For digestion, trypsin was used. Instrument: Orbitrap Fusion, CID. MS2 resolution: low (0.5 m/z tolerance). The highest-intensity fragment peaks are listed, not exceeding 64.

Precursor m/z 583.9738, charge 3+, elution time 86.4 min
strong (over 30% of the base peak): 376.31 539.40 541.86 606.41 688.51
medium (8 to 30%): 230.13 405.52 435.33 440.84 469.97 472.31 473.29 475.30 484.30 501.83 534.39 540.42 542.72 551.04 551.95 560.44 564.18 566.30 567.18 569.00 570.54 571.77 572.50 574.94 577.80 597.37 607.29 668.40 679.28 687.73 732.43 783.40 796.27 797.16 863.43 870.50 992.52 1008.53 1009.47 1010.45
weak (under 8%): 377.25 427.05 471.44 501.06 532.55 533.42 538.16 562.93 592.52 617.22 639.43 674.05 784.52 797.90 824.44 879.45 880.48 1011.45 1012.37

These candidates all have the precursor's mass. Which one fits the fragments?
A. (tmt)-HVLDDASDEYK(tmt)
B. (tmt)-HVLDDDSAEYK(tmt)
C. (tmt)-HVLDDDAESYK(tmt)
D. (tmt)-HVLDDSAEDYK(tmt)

Choice A ((tmt)-HVLDDASDEYK(tmt)). Count the b and y ions that match: 14 for A, 9 for B, 7 for C and 8 for D.

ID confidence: 0.99
Matched peaks: 606.41 [b9++] | 539.40 [y2+] | 376.31 [y1+] | 541.86 [b8++] | 687.73 [b10++] | 440.84 [b6++] | 475.30 [b7-H2O++] | 405.52 [b5++] | 597.37 [b9-H2O++] | 540.42 [y2+ iso1] | 484.30 [b7++] | 668.40 [y3+] | 870.50 [y5+] | 783.40 [y4+] | 377.25 [y1+ iso1] | 880.48 [b6+] | 471.44 [y6++]